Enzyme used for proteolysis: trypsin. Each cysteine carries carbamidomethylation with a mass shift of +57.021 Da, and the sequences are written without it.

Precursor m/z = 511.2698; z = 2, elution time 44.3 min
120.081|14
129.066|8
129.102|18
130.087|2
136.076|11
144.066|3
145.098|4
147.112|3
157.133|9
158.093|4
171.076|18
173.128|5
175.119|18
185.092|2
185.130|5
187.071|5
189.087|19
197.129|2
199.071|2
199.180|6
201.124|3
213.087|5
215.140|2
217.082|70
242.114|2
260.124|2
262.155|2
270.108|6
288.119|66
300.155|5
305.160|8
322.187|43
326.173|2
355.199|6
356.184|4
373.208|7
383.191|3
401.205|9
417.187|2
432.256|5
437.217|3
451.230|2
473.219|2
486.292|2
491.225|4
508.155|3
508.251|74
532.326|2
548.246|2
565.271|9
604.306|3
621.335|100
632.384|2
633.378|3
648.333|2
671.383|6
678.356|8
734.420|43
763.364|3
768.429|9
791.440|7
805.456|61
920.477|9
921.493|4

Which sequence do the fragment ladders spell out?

Neutral precursor mass: 1020.525 Da, from m/z 511.2698 at charge 2+.

We read the y series from the C-terminus, starting from water plus a proton (19.018):
y1 175.119: +156.101 = R
y2 322.187: +147.068 = F
y3 451.230: +129.043 = E
y4 508.251: +57.021 = G
y5 621.335: +113.084 = L/I
y6 734.420: +113.085 = L/I
y7 805.456: +71.036 = A
y8 920.477: +115.021 = D
Last y ion to MH+: 101.06 = T

b ladder, read from the N-terminal end, beginning with a proton (1.007):
b2 217.082: +216.075 = a gap that could be D + T, or E + S
b3 288.119: +71.037 = A
b4 401.205: +113.086 = L/I

Matched to TDALLGEFR, 1020.524 Da calc. The masses do not tell L from I, so that choice is not read from the ladders.

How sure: very strong
Peak labels: imm. F at 120.081, AL-CO internal at 157.133, y1-NH3 at 158.093, y1 at 175.119, AL internal at 185.130, DA internal at 187.071, a2 at 189.087, b2-H2O at 199.071, b2 at 217.082, a3 at 260.124, b3-H2O at 270.108, b3 at 288.119, DAL internal at 300.155, y2-NH3 at 305.160, y2 at 322.187, a4 at 373.208, b4-H2O at 383.191, b4 at 401.205, y3 at 451.230, y4-NH3 at 491.225, y4 at 508.251, y5-NH3 at 604.306, y5 at 621.335, y6 at 734.420, y7 at 805.456, y8 at 920.477